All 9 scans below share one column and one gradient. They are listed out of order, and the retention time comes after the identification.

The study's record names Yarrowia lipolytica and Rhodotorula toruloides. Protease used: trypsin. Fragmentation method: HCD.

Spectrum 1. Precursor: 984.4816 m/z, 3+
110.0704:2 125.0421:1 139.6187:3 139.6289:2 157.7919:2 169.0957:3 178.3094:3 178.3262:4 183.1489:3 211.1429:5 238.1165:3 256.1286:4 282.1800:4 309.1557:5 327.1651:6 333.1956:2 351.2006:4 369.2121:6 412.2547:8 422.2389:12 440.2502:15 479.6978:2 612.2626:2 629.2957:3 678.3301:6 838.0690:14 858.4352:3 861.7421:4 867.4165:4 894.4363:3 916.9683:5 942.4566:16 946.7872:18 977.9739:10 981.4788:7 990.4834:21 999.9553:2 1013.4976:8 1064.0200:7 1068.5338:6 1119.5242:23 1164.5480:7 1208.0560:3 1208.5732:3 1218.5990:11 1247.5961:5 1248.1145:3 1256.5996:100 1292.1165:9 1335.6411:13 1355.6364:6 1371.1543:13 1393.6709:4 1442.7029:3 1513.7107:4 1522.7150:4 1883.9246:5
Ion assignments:
| m/z | ion |
|---|---|
| 990.4834 | y10 |
| 1119.5242 | y11 +E |
| 1218.5990 | y12 +V |
| 1355.6364 | y13 +H |
| 678.3301 | y13 2+ |
| 1442.7029 | y14 +S |
| 1513.7107 | y15 +A |
| 1883.9246 | y19 |
| 942.4566 | y19 2+ |
| 977.9739 | y20 2+ +A |
| 1013.4976 | y21 2+ +A |
| 1064.0200 | y22 2+ +T |
| 1164.5480 | y24 2+ +SN |
| 1208.0560 | y25 2+ +S |
| 1256.5996 | y26 2+ +P |
| 1292.1165 | y27 2+ +A |
| 1335.6411 | y28 2+ +S |
| 1371.1543 | y29 2+ +A |
| 946.7872 | y30 3+ +P |
| 211.1429 | b2 +LP |
| 282.1800 | b3 +A |
| 369.2121 | b4 +S |
| 440.2502 | b5 +A |
| 1068.5338 | b12 |
| 867.4165 | b19 2+ |
| 916.9683 | b20 2+ +V |
| 981.4788 | b21 2+ +E |
| 1247.5961 | y26-H2O 2+ |
| 351.2006 | b4-H2O |
| 422.2389 | b5-H2O |
| 858.4352 | b19-H2O 2+ |
| 183.1489 | a2 |
| 412.2547 | a5 |
| 169.0957 | internal PA |
| 238.1165 | internal PAS-H2O |
| 256.1286 | internal PAS |
| 327.1651 | internal PASA |
| 110.0704 | Imm-H |
Ranked matches: {"LPASAPSSNTAAPSSVASHVEPTTSEAAASR": "99%"}
tR = 44.1 min

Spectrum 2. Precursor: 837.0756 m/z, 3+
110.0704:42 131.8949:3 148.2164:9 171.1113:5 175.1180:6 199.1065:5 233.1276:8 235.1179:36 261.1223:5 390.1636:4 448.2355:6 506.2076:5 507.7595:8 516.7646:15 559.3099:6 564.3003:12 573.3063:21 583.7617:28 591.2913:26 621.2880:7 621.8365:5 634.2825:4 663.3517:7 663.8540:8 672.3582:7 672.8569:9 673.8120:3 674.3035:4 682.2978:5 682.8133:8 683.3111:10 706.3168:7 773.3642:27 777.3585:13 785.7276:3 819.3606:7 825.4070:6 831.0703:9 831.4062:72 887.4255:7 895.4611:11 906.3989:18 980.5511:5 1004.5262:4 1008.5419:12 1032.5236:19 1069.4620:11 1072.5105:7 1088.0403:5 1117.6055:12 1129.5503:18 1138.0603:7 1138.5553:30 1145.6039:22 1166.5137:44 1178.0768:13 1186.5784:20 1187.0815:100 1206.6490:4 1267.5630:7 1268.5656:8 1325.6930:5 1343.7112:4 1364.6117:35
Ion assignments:
| m/z | ion |
|---|---|
| 175.1180 | y1 +R |
| 591.2913 | y5 |
| 706.3168 | y6 +D |
| 777.3585 | y7 +A |
| 906.3989 | y8 +E |
| 1069.4620 | y9 +Y |
| 1166.5137 | y10 +P |
| 583.7617 | y10 2+ |
| 1267.5630 | y11 +T |
| 634.2825 | y11 2+ |
| 1364.6117 | y12 +P |
| 682.8133 | y12 2+ |
| 1138.0603 | y21 2+ |
| 1186.5784 | y22 2+ +P |
| 235.1179 | b2 +HP |
| 1032.5236 | b10 |
| 516.7646 | b10 2+ |
| 1145.6039 | b11 +I |
| 573.3063 | b11 2+ |
| 621.8365 | b12 2+ +P |
| 1343.7112 | b13 +T |
| 672.3582 | b13 2+ |
| 673.8120 | y12-H2O 2+ |
| 674.3035 | y12-NH3 2+ |
| 1129.5503 | y21-NH3 2+ |
| 1178.0768 | y22-NH3 2+ |
| 507.7595 | b10-H2O 2+ |
| 564.3003 | b11-H2O 2+ |
| 1325.6930 | b13-H2O |
| 663.3517 | b13-H2O 2+ |
| 1004.5262 | a10 |
| 1117.6055 | a11 |
| 831.0703 | precursor-H2O 3+ |
| 831.4062 | precursor-NH3 3+ |
| 171.1113 | internal PT-CO |
| 199.1065 | internal PT |
| 233.1276 | internal PY-CO |
| 261.1223 | internal PY |
| 390.1636 | internal PYE |
| 110.0704 | Imm-H |
| 663.8540 | b13-H2O 2+ 13C |
| 672.8569 | b13 2+ 13C |
| 683.3111 | y12 2+ 13C |
| 1268.5656 | y11 13C |
Ranked matches: {"HPTARPGVSEIPTPYEADGEVMR": "99%"}
tR = 51.1 min

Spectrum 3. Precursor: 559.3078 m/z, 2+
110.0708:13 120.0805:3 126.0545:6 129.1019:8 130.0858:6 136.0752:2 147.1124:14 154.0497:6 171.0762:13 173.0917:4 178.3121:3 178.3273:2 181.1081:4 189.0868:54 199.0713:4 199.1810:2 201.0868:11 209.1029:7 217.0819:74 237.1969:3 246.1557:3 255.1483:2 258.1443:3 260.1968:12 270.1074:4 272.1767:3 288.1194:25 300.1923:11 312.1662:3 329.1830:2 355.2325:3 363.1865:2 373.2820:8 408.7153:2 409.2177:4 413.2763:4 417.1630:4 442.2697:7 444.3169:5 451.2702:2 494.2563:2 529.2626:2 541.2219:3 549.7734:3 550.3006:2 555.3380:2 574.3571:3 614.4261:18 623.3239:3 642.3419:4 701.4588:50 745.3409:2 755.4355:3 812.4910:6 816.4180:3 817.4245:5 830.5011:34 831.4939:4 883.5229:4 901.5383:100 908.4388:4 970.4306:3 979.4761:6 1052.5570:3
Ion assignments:
| m/z | ion |
|---|---|
| 147.1124 | y1 +K |
| 260.1968 | y2 +I |
| 373.2820 | y3 +L |
| 444.3169 | y4 +A |
| 614.4261 | y6 +GL |
| 701.4588 | y7 +S |
| 830.5011 | y8 +E |
| 901.5383 | y9 +A |
| 451.2702 | y9 2+ |
| 217.0819 | b2 +SE |
| 288.1194 | b3 +A |
| 417.1630 | b4 +E |
| 745.3409 | b8 |
| 129.1019 | y1-H2O |
| 130.0858 | y1-NH3 |
| 812.4910 | y8-H2O |
| 883.5229 | y9-H2O |
| 442.2697 | y9-H2O 2+ |
| 199.0713 | b2-H2O |
| 270.1074 | b3-H2O |
| 189.0868 | a2 |
| 550.3006 | precursor-H2O 2+ |
| 173.0917 | internal EA-CO |
| 201.0868 | internal EA |
| 258.1443 | internal SGL |
| 329.1830 | internal SGLA |
| 355.2325 | internal GLAL |
Ranked matches: {"SEAESGLALIK": "99%"}
tR = 52.3 min

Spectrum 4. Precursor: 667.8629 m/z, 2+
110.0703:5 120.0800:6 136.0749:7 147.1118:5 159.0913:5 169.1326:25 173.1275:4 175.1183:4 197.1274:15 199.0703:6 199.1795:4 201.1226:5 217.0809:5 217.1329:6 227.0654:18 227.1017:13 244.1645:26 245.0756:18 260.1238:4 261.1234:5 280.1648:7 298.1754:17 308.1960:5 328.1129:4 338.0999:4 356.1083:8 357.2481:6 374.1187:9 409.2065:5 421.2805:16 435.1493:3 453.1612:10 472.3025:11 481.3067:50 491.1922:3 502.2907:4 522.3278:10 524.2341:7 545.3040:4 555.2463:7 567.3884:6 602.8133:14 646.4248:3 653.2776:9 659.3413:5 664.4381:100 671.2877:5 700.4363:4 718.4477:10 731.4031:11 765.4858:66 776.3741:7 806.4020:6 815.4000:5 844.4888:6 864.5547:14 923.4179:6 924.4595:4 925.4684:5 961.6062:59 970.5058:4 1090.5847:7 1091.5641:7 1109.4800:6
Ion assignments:
| m/z | ion |
|---|---|
| 147.1118 | y1 +K |
| 244.1645 | y2 +P |
| 357.2481 | y3 +L |
| 567.3884 | y5 +PL |
| 664.4381 | y6 +P |
| 765.4858 | y7 +T |
| 864.5547 | y8 +V |
| 961.6062 | y9 +P |
| 481.3067 | y9 2+ |
| 245.0756 | b2 +ED |
| 374.1187 | b3 +E |
| 671.2877 | b6 +PVT |
| 1091.5641 | b10 |
| 472.3025 | y9-H2O 2+ |
| 227.0654 | b2-H2O |
| 356.1083 | b3-H2O |
| 453.1612 | b4-H2O |
| 653.2776 | b6-H2O |
| 217.0809 | a2 |
| 169.1326 | internal PV-CO |
| 173.1275 | internal VT-CO |
| 197.1274 | internal PV |
| 201.1226 | internal VT |
| 227.1017 | internal EP |
| 280.1648 | internal PVT-H2O |
| 298.1754 | internal PVT |
| 308.1960 | internal PPL |
| 421.2805 | internal PPLL |
Ranked matches: {"EDEPVTPPLLPK": "99%"}
tR = 61.9 min

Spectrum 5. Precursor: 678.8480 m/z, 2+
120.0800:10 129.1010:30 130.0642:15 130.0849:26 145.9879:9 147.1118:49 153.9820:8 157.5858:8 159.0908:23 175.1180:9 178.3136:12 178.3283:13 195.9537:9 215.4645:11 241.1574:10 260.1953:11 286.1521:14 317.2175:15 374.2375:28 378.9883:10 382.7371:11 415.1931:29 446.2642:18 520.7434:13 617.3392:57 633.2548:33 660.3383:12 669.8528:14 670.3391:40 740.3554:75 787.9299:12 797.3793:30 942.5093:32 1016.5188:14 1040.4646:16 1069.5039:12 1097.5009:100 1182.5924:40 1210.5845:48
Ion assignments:
| m/z | ion |
|---|---|
| 147.1118 | y1 +K |
| 260.1953 | y2 +I |
| 317.2175 | y3 +G |
| 374.2375 | y4 +G |
| 617.3392 | y6 +GW |
| 942.5093 | y9 +PLD |
| 286.1521 | b2 +RE |
| 415.1931 | b3 +E |
| 740.3554 | b6 +PLD |
| 797.3793 | b7 +G |
| 1040.4646 | b9 +WG |
| 520.7434 | b9 2+ |
| 1097.5009 | b10 +G |
| 1210.5845 | b11 +I |
| 129.1010 | y1-H2O |
| 130.0849 | y1-NH3 |
| 1182.5924 | y11-H2O |
| 1069.5039 | a10 |
| 670.3391 | precursor-NH3 2+ |
| 159.0908 | Imm-W |
Ranked matches: {"REEPLDGWGGIK": "99%"}
tR = 49.1 min

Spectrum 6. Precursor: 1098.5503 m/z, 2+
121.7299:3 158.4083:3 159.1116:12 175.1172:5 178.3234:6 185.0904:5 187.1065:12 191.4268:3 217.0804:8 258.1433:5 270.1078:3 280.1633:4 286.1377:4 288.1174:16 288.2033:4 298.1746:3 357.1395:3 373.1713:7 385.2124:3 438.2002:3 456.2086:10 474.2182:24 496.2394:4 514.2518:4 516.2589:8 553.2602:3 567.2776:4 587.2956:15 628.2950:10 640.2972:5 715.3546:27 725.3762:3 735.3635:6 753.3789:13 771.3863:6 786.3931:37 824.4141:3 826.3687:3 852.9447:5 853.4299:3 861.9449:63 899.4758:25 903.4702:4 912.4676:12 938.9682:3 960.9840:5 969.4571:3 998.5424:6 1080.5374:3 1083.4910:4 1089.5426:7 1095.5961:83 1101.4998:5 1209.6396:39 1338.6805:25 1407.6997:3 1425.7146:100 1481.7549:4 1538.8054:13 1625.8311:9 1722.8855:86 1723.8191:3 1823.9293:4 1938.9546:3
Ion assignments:
| m/z | ion |
|---|---|
| 175.1172 | y1 +R |
| 288.2033 | y2 +L |
| 516.2589 | y3 +C(+125.05) |
| 587.2956 | y4 +A |
| 715.3546 | y5 +Q |
| 786.3931 | y6 +A |
| 899.4758 | y7 +L |
| 998.5424 | y8 +V |
| 1095.5961 | y9 +P |
| 1209.6396 | y10 +N |
| 1338.6805 | y11 +E |
| 1425.7146 | y12 +S |
| 1538.8054 | y13 +I |
| 1625.8311 | y14 +S |
| 1722.8855 | y15 +P |
| 861.9449 | y15 2+ |
| 1823.9293 | y16 +T |
| 912.4676 | y16 2+ |
| 1938.9546 | y17 +D |
| 187.1065 | b2 +SV |
| 258.1433 | b3 +A |
| 373.1713 | b4 +D |
| 474.2182 | b5 +T |
| 771.3863 | b8 +PSI |
| 1101.4998 | b11 +SEN |
| 1481.7549 | b15 |
| 1407.6997 | y12-H2O |
| 852.9447 | y15-H2O 2+ |
| 853.4299 | y15-NH3 2+ |
| 903.4702 | y16-H2O 2+ |
| 960.9840 | y17-H2O 2+ |
| 456.2086 | b5-H2O |
| 553.2602 | b6-H2O |
| 640.2972 | b7-H2O |
| 753.3789 | b8-H2O |
| 969.4571 | b10-H2O |
| 1083.4910 | b11-H2O |
| 159.1116 | a2 |
| 1089.5426 | precursor-H2O 2+ |
| 185.0904 | internal PS |
| 217.0804 | internal DT |
| 270.1078 | internal ADT-H2O |
| 280.1633 | internal PSI-H2O |
| 286.1377 | internal VAD |
| 288.1174 | internal ADT |
| 298.1746 | internal PSI |
| 514.2518 | internal PSISE |
| 628.2950 | internal PSISEN |
Ranked matches: {"SVADTPSISENPVLAQAC(+125.05)LR": "99%"}
tR = 77.8 min

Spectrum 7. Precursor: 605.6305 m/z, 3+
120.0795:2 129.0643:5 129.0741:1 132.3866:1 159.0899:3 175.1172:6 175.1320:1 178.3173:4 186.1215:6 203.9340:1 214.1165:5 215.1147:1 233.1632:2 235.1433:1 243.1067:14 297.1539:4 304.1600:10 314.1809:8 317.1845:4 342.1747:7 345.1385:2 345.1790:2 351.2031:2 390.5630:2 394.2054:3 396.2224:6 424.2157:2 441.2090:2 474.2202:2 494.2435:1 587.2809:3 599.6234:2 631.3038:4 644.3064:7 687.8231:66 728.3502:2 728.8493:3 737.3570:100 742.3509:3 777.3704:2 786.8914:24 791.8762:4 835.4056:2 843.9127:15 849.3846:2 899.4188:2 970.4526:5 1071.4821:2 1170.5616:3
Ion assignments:
| m/z | ion |
|---|---|
| 175.1172 | y1 +R |
| 304.1600 | y2 +E |
| 631.3038 | y5 +PTE |
| 394.2054 | y6 2+ +R |
| 494.2435 | y8 2+ +AE |
| 587.2809 | y9 2+ +W |
| 644.3064 | y10 2+ +N |
| 687.8231 | y11 2+ +S |
| 737.3570 | y12 2+ +V |
| 786.8914 | y13 2+ +V |
| 843.9127 | y14 2+ +N |
| 129.0643 | b2 +GA |
| 243.1067 | b3 +N |
| 342.1747 | b4 +V |
| 899.4188 | y7-NH3 |
| 970.4526 | y8-NH3 |
| 728.3502 | y12-H2O 2+ |
| 728.8493 | y12-NH3 2+ |
| 835.4056 | y14-NH3 2+ |
| 424.2157 | b5-NH3 |
| 215.1147 | a3 |
| 314.1809 | a4 |
| 599.6234 | precursor-H2O 3+ |
| 186.1215 | internal NV-CO |
| 214.1165 | internal NV |
| 159.0899 | Imm-W |
Ranked matches: {"GANVVSNWAERPTEER": "99%"}
tR = 41.3 min

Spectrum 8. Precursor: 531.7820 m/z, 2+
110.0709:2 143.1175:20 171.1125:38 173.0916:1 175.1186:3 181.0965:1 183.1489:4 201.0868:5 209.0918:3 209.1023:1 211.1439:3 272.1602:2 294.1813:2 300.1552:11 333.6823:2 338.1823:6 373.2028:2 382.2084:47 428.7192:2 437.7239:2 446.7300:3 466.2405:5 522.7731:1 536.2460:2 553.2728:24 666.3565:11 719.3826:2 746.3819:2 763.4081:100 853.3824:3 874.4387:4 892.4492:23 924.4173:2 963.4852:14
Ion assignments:
| m/z | ion |
|---|---|
| 175.1186 | y1 +R |
| 338.1823 | y2 +Y |
| 466.2405 | y3 +Q |
| 553.2728 | y4 +S |
| 666.3565 | y5 +L |
| 333.6823 | y5 2+ |
| 763.4081 | y6 +P |
| 382.2084 | y6 2+ |
| 892.4492 | y7 +E |
| 446.7300 | y7 2+ |
| 963.4852 | y8 +A |
| 171.1125 | b2 +VA |
| 300.1552 | b3 +E |
| 536.2460 | y4-NH3 |
| 746.3819 | y6-NH3 |
| 373.2028 | y6-H2O 2+ |
| 874.4387 | y7-H2O |
| 437.7239 | y7-H2O 2+ |
| 143.1175 | a2 |
| 272.1602 | a3 |
| 522.7731 | precursor-H2O 2+ |
| 173.0916 | internal AE-CO |
| 183.1489 | internal PL-CO |
| 201.0868 | internal AE |
| 211.1439 | internal PL |
Ranked matches: {"VAEPLSQYR": "99%"}
tR = 36.1 min

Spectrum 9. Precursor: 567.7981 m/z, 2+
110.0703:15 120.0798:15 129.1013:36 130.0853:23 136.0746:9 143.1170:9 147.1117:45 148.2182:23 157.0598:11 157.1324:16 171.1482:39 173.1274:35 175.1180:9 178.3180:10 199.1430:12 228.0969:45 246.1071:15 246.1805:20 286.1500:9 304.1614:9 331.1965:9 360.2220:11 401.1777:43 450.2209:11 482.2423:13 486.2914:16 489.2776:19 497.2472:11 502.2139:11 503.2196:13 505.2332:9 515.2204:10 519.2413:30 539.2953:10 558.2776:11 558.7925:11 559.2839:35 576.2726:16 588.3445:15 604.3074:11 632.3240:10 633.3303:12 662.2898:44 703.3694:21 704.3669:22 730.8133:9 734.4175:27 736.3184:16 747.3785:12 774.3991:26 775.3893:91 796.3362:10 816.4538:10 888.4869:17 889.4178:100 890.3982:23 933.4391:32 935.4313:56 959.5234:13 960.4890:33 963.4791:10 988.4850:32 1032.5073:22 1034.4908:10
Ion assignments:
| m/z | ion |
|---|---|
| 147.1117 | y1 +K |
| 246.1805 | y2 +V |
| 360.2220 | y3 +N |
| 734.4175 | y7 |
| 286.1500 | b2 +RE |
| 401.1777 | b3 +D |
| 515.2204 | b5 +GG |
| 662.2898 | b6 +F |
| 889.4178 | b8 +LN |
| 988.4850 | b9 +V |
| 129.1013 | y1-H2O |
| 130.0853 | y1-NH3 |
| 960.4890 | y9-H2O |
| 558.7925 | precursor-H2O 2+ |
| 559.2839 | precursor-NH3 2+ |
| 120.0798 | Imm-F |
Ranked matches: {"REDGGFLNVK": "99%"}
tR = 40.0 min